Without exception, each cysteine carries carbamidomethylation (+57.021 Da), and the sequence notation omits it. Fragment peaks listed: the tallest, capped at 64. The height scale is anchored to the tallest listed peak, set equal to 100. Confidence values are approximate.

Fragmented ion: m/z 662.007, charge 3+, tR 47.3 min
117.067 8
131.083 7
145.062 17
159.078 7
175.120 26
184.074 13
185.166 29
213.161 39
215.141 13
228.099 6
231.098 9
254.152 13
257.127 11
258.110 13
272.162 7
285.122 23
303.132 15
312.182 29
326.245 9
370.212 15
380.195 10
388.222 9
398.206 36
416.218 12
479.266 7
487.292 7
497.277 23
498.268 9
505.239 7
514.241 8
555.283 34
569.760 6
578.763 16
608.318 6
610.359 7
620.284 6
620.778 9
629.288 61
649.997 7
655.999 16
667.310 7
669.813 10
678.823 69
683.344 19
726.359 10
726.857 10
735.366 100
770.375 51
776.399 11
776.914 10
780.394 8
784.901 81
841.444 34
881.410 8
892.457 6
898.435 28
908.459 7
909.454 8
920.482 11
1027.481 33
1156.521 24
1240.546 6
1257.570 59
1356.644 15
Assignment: GSGTLVLVTEEQSQGWHR - 99%
Modified residues: none
Chemical formula: C85H134N26O29
Calculated mass: 1982.9810 Da
Explained intensity: 89%
Observed mass: 1982.999 Da
Residues the ladder does not order: G1-S2, G3-T4, G15-W16
Identified fragments: {"175.120": "y1+", "312.182": "y2+", "555.283": "y4+", "683.344": "y5+", "770.375": "y6+", "898.435": "y7+", "1027.481": "y8+", "514.241": "y8++", "1156.521": "y9+", "578.763": "y9++", "1257.570": "y10+", "629.288": "y10++", "1356.644": "y11+", "678.823": "y11++", "735.366": "y12++", "784.901": "y13++", "841.444": "y14++", "920.482": "y16++", "145.062": "b2+", "303.132": "b4+", "416.218": "b5+", "881.410": "y7-NH3+", "505.239": "y8-H2O++", "569.760": "y9-H2O++", "1240.546": "y10-NH3+", "620.284": "y10-H2O++", "620.778": "y10-NH3++", "669.813": "y11-H2O++", "726.359": "y12-H2O++", "726.857": "y12-NH3++", "184.074": "b3-H2O+", "285.122": "b4-H2O+", "398.206": "b5-H2O+", "497.277": "b6-H2O+", "610.359": "b7-H2O+", "117.067": "a2+", "388.222": "a5+", "655.999": "parent-H2O+++", "131.083": "internal-GT-CO", "159.078": "internal-GT", "185.166": "internal-LV-CO", "213.161": "internal-LV", "215.141": "internal-TL", "231.098": "internal-TE", "254.152": "internal-GTL-H2O", "258.110": "internal-EQ", "272.162": "internal-GTL", "326.245": "internal-LVL"}

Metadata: In terms of species, the sample is from Homo sapiens. Fragmentation technique: HCD.